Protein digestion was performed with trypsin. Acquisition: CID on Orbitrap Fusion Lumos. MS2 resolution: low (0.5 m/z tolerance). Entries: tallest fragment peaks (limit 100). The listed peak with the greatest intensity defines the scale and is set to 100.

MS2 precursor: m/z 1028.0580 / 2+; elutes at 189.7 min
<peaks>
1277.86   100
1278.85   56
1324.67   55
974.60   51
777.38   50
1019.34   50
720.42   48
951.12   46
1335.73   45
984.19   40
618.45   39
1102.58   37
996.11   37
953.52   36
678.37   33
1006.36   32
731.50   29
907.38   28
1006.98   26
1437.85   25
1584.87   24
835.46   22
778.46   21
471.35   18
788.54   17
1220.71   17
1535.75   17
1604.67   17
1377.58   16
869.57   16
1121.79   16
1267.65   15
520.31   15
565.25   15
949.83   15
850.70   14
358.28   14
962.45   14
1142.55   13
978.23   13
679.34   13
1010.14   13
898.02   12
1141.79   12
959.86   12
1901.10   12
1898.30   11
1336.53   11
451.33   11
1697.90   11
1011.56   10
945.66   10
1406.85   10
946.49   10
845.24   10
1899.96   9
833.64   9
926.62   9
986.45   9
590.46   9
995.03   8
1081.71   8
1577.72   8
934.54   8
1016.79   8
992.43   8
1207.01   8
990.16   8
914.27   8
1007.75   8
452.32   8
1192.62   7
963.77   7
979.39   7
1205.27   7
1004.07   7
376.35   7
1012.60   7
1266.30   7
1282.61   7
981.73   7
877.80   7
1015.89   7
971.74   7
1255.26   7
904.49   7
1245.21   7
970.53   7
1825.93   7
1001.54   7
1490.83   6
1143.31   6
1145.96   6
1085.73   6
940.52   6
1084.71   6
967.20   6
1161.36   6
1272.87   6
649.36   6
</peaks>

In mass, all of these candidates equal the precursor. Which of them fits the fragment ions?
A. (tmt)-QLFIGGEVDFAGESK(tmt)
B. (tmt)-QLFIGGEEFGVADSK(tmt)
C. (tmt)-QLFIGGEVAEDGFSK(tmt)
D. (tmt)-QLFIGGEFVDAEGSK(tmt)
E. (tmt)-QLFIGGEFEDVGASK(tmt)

Candidate D, (tmt)-QLFIGGEFVDAEGSK(tmt). Compare the matched b and y ions: 18 for A, 16 for B, 14 for C, 24 for D and 16 for E.

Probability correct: 99%
Peak annotations: [(1324.67, "y11"), (974.60, "b7"), (1019.34, "prec-H2O++"), (720.42, "y5"), (1335.73, "b10"), (618.45, "b3"), (731.50, "b4"), (1437.85, "y12"), (1584.87, "y13"), (835.46, "y6"), (471.35, "b2"), (788.54, "b5"), (1220.71, "b9"), (1535.75, "b12"), (1121.79, "b8"), (1267.65, "y10"), (520.31, "y3"), (358.28, "b1"), (1697.90, "y14"), (1406.85, "b11"), (590.46, "a3"), (1081.71, "y8"), (934.54, "y7"), (1192.62, "y9-H2O"), (376.35, "y1"), (649.36, "y4")]